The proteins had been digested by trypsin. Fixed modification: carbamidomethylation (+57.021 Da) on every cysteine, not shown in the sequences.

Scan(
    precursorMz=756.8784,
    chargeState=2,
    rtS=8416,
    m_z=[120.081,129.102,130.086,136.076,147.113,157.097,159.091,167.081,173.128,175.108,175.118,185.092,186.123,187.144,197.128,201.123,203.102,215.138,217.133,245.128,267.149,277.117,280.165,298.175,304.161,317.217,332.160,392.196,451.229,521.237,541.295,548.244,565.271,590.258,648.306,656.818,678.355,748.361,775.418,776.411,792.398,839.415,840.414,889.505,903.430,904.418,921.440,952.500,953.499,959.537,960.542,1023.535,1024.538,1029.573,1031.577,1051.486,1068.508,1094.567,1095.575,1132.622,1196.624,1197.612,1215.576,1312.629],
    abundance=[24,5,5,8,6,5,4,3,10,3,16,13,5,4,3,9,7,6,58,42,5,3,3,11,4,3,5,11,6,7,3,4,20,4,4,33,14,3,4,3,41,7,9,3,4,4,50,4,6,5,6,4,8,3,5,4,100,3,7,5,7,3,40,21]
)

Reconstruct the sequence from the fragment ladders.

Taking the precursor at m/z 756.8784 with its charge of 2+, we get a neutral mass of 1511.742 Da.

From a start of water plus a proton (19.018), the y ions read from the C-terminal end:
y1 175.118: +156.100 = R
y2 304.161: +129.043 = E
y3 451.229: +147.068 = F
y4 565.271: +114.042 = N
y5 678.355: +113.084 = L/I
y6 792.398: +114.043 = N
y7 921.440: +129.042 = E
y8 1068.508: +147.068 = F
y9 1215.576: +147.068 = F
y10 1312.629: +97.053 = P
Step from the last y ion to MH+: 200.12 = possibly L/I + S, or T + V

b series, reading in from the N-terminus, initial value a proton (1.007):
b2 201.123: +200.116 = possibly L/I + S, or T + V
b3 298.175: +97.052 = P

Putting the steps together: [gap 200.116]PFFENLNFER. This is not a full sequence. L is written for L/I.

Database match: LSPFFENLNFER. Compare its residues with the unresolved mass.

200.116: LS, 200.116 by calculation
Calculated mass 1511.741 Da; observed 1511.742 Da.

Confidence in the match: 99%
Fragment annotation: 120.081 immonium F, 157.097 internal SP-28, 167.081 internal SP-18, 173.128 a2, 175.118 y1, 185.092 internal SP, 201.123 b2, 217.133 internal PF-28, 245.128 internal PF, 277.117 internal FE, 280.165 b3-18, 298.175 b3, 304.161 y2, 332.160 internal SPF, 392.196 internal PFF, 451.229 y3, 521.237 internal PFFE, 548.244 y4-17, 565.271 y4, 648.306 y10-17^2+, 656.818 y10^2+, 678.355 y5, 748.361 p-17^2+, 792.398 y6, 903.430 y7-18, 904.418 y7-17, 921.440 y7, 1051.486 y8-17, 1068.508 y8, 1215.576 y9, 1312.629 y10